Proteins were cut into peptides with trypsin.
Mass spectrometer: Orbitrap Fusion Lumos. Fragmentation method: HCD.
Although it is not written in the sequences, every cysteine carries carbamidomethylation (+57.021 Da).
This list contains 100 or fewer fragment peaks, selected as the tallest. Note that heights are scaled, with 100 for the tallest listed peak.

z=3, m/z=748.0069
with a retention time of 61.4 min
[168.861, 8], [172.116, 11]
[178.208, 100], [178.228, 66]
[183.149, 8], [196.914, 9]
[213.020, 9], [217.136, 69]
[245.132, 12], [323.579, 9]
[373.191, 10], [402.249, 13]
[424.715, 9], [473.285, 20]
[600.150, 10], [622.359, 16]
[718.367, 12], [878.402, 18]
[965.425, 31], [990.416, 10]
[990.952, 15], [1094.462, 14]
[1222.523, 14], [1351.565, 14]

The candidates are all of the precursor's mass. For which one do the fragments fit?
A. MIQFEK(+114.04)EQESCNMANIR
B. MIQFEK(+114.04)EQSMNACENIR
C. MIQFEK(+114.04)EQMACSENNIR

Best fit: A
Count the b and y ions that match: 10 for A, 6 for B and 6 for C.

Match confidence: near certain, 99%
Assignments: {"a2": 217.136, "b2": 245.132, "b3": 373.191, "y3": 402.249, "y4": 473.285, "y6": 718.367, "y7": 878.402, "y8": 965.425, "y9": 1094.462, "y10": 1222.523, "y11": 1351.565}